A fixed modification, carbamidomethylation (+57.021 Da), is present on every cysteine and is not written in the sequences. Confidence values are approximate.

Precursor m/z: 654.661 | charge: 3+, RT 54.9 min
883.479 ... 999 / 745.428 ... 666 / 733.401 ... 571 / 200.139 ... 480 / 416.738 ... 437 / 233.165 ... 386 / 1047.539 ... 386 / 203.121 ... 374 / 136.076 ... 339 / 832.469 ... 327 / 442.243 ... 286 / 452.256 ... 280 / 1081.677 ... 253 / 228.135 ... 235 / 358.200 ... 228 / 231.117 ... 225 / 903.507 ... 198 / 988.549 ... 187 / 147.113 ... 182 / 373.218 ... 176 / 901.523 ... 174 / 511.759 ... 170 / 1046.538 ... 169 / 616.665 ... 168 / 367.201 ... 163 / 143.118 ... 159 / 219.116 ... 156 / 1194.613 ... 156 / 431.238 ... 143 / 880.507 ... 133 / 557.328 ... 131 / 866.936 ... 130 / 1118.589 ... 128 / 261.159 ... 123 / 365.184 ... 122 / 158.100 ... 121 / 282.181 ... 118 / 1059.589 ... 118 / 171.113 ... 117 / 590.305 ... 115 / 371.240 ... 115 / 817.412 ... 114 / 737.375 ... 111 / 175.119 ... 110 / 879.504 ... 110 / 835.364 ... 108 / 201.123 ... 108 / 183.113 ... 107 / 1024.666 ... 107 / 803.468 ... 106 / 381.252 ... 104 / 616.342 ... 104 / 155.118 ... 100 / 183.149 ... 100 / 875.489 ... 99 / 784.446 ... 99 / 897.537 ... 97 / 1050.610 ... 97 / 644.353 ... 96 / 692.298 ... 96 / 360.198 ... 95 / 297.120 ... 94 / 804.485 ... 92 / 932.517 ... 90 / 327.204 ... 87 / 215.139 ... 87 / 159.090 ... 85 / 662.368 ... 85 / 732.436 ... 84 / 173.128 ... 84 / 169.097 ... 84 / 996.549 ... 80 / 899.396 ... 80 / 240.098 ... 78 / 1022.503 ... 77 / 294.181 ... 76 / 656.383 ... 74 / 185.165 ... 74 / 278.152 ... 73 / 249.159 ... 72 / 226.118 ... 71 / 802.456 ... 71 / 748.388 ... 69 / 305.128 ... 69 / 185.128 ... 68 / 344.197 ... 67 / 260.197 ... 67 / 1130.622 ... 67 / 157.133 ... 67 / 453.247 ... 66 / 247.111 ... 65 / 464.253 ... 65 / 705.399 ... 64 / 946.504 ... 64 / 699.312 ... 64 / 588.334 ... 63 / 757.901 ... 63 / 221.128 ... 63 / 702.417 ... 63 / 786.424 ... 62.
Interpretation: MVIAM(ox)ESGMIPQNLHFK (0.55) or MVIAMESGM(ox)IPQNLHFK (0.40)
The fragments leave the site open.
From protein: Fatty acid synthase (PSYICH_LOCUS15116, A0A9P0DBQ1)
Location: 360-376
Precursor neutral mass: 1960.961 Da
Matched peaks, assuming the first:
* 147.11 = y1
* 294.18 = y2
* 431.24 = y3
* 786.42 = y6
* 883.48 = y7
* 442.24 = y7^2
* 996.55 = y8
* 231.12 = b2
* 344.20 = b3
* 835.36 = b8
* 203.12 = a2

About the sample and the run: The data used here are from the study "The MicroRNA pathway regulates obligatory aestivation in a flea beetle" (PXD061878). Organism(s): Psylliodes chrysocephalus. Recorded for this sample: material: whole body, adult females (pool of 4). Digested with trypsin. Instrument: Q Exactive; fragmentation: HCD.